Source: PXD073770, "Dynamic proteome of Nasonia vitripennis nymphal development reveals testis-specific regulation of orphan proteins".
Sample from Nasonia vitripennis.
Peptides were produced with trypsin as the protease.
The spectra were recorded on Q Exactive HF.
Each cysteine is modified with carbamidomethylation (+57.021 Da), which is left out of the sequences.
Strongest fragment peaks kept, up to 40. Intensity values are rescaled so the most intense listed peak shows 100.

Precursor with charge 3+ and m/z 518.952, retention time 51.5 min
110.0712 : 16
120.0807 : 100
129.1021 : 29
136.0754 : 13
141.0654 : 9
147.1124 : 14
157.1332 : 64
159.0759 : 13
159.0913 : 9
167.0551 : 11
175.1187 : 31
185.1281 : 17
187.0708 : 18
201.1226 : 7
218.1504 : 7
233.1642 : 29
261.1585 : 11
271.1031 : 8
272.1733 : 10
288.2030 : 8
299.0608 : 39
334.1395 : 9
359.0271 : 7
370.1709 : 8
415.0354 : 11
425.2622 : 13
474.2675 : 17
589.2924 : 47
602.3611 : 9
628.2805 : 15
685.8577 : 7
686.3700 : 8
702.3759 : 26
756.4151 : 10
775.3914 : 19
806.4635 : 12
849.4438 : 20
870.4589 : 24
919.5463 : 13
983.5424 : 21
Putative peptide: ALGGSSVINAM[+15.9949]IHIR
P(correct): 0.99
Not ruled out: none close
Monoisotopic mass: 1553.8348 Da
Bonds covered: 7 of 14
Organism: Nasonia vitripennis
Measured neutral mass: 1553.834 Da
Annotated peaks:
  157.1332 a(2)
  175.1187 y(1)
  870.4589 b(10)
  983.5424 y(8)
  185.1281 b(2)
  110.0712 immonium H
  919.5463 y(8)-CH4SO
  425.2622 y(3)
  806.4635 y(7)-CH4SO
  261.1585 y(4)-NH3++
  756.4151 y(6)
  288.2030 y(2)
  685.8577 y(13)++